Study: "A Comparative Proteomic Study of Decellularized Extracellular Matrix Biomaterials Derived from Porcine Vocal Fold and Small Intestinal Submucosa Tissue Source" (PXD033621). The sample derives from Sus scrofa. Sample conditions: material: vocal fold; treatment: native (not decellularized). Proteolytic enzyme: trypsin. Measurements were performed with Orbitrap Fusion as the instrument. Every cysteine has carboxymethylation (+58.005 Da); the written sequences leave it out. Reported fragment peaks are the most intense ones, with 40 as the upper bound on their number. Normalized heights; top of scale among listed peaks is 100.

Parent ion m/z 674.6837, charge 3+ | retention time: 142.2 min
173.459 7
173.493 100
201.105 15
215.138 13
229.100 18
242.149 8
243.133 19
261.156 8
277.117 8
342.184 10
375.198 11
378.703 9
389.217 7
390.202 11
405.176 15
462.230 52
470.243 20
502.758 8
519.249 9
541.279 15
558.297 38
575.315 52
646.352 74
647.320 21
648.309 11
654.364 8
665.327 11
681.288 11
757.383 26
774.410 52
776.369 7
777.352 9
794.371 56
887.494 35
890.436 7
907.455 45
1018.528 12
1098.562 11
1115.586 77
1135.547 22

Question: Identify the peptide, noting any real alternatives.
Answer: IEFEQFLPMLQAISNNK (0.99)

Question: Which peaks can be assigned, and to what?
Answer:
261.156	y2
375.198	y3
462.230	y4
575.315	y5
646.352	y6
774.410	y7
887.494	y8
1018.528	y9
1115.586	y10
558.297	y10^2
243.133	b2
390.202	b3
519.249	b4
794.371	b6
907.455	b7
1135.547	b9
757.383	y7-NH3
378.703	y7-H2O^2
1098.562	y10-NH3
777.352	b6-NH3
890.436	b7-NH3
215.138	a2
201.105	internal PM-CO
229.100	internal PM
242.149	internal LQ
277.117	internal EF
342.184	internal LPM
389.217	internal QFL
405.176	internal FEQ
470.243	internal PMLQ
541.279	internal PMLQA
654.364	internal PMLQAI

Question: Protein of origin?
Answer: Myosin light chain 1/3, skeletal muscle isoform (A0A8D2BMX3), residues 230 to 246; number of other genes with the same peptide: 24.

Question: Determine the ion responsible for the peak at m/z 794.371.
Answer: That's b6 at m/z 794.371, in other words the first 6 residues (IEFEQF), charge 1+.

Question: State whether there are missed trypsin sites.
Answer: No site was missed.